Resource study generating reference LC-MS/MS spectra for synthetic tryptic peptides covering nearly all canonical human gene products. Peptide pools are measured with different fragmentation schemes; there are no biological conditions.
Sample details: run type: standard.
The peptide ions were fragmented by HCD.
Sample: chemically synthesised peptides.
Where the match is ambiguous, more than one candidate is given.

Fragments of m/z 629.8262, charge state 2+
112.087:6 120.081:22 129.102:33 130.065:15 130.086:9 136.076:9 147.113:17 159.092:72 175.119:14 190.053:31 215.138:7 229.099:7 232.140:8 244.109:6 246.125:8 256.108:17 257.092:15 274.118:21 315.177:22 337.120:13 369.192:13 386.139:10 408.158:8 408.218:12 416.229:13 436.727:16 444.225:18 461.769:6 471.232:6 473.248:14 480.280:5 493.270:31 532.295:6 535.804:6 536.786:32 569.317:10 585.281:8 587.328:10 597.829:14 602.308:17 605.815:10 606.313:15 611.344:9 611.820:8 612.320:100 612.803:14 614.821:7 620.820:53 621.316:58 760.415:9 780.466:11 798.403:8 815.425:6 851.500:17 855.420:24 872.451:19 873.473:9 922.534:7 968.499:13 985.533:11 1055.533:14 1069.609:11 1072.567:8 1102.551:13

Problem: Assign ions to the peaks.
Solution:
- 112.09: Imm-R-NH3
- 159.09: Imm-W
- 175.12: y1
- 232.14: y2
- 244.11: internal GW
- 246.13: a2
- 256.11: b2-H2O
- 274.12: b2
- 315.18: y6++
- 369.19: b3-H2O
- 408.22: y7++
- 416.23: a4
- 436.73: y8++
- 444.23: b4
- 493.27: y9++
- 532.30: y5
- 536.79: y10++
- 611.34: y6-H2O
- 612.32: y6-NH3
- 620.82: p-H2O++
- 621.32: p-NH3++
- 798.40: y7-NH3
- 815.43: y7
- 855.42: y8-NH3
- 872.45: y8
- 968.50: y9-NH3
- 985.53: y9
- 1055.53: y10-NH3
- 1072.57: y10

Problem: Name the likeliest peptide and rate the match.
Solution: WSLGWPGSRGR, firm, 99%